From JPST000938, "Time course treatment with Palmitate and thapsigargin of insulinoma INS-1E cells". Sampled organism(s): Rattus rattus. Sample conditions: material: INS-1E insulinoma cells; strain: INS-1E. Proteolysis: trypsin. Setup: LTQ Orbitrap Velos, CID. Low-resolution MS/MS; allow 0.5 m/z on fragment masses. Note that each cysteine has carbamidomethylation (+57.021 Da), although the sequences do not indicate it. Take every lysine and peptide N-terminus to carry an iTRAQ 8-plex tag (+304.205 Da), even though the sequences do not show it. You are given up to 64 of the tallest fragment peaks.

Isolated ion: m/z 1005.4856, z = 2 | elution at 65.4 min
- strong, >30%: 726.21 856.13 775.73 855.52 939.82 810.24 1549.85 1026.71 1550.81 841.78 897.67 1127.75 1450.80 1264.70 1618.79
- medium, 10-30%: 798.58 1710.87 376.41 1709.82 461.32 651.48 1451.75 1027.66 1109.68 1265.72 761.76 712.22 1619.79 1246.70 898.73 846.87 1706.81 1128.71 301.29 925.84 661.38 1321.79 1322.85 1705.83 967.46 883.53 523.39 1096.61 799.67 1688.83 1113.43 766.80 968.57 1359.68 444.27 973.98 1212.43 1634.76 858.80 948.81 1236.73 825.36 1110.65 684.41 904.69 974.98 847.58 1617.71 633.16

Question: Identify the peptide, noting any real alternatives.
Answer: AFQFVETHGEVCPAN (0.99)

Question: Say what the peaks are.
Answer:
301.29: y3
376.41: b1
444.27: y4-NH3
461.32: y4
523.39: b2
633.16: b8++
651.48: b3
726.21: b10++
775.73: b11++
798.58: b4
799.67: b4 13C
855.52: b12++
883.53: y8
897.67: b5
898.73: b5 13C
939.82: b14++
1026.71: b6
1027.66: b6 13C
1096.61: y10-NH3
1109.68: b7-H2O
1127.75: b7
1128.71: b7 13C
1246.70: b8-H2O
1264.70: b8
1265.72: b8 13C
1321.79: b9
1322.85: b9 13C
1359.68: y12
1450.80: b10
1451.75: b10 13C
1549.85: b11
1550.81: b11 13C
1634.76: y14
1709.82: b12
1710.87: b12 13C

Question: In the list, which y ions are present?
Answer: y3, y4, y8, y12 and y14.

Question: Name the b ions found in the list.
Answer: b1, b2, b3, b4, b5, b6, b7, b8, b9, b10, b11, b12 and b14.